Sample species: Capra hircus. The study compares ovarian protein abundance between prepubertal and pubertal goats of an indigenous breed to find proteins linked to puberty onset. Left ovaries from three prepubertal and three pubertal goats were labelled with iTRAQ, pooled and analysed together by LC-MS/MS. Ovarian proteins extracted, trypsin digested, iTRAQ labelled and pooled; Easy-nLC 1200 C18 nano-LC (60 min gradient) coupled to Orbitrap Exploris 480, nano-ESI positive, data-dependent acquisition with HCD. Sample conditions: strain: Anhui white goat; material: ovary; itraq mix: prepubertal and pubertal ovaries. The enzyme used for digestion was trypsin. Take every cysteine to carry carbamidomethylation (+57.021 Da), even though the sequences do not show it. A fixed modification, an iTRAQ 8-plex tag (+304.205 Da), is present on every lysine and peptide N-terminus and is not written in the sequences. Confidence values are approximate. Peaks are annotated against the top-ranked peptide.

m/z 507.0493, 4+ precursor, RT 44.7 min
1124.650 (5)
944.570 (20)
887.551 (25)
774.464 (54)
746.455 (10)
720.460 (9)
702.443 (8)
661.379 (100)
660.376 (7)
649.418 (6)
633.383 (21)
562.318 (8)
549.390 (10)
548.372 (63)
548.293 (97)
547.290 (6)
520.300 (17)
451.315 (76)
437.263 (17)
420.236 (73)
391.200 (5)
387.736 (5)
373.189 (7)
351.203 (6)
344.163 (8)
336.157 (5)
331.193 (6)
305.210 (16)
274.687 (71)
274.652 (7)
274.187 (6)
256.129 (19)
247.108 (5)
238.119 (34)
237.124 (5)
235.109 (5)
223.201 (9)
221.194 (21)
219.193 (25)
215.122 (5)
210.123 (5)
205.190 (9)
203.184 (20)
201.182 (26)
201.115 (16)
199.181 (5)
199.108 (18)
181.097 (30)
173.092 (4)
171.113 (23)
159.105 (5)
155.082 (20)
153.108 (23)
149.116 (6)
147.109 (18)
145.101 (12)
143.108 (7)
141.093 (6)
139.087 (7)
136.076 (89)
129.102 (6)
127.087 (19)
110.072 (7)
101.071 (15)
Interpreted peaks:
b(3) 661.379
b(2) 548.293
imm. Y 136.076
y(1) 451.315
b(1) 420.236
y(2)^2 274.687
y(2) 548.372
b(4) 774.464
int(GPT-H2O) 238.119
int(PT-H2O) 181.097
b(5) 887.551
int(LG) 171.113
a(3) 633.383
int(GP) 155.082
b(6) 944.570
int(GPT) 256.129
int(GP-CO) 127.087
int(PT) 199.108
a(2) 520.300
tag ion 305.210
imm. Q 101.071
y(4) 720.460
y(4)-H2O 702.443
y(3) 649.418
int(YA) 235.109
int(TYA) 336.157
b(8)-H2O 1124.650
int(AT) 173.092
Interpretation: DQLLLGPTYATPK
Certainty: 0.99
Chemical formula: C79[13C]14H153N21[15N]2O26
Matched intensity: 73%
Bonds covered: 10 of 12
Observed mass: 2024.168 Da
Order not shown by the fragments: P7-Y9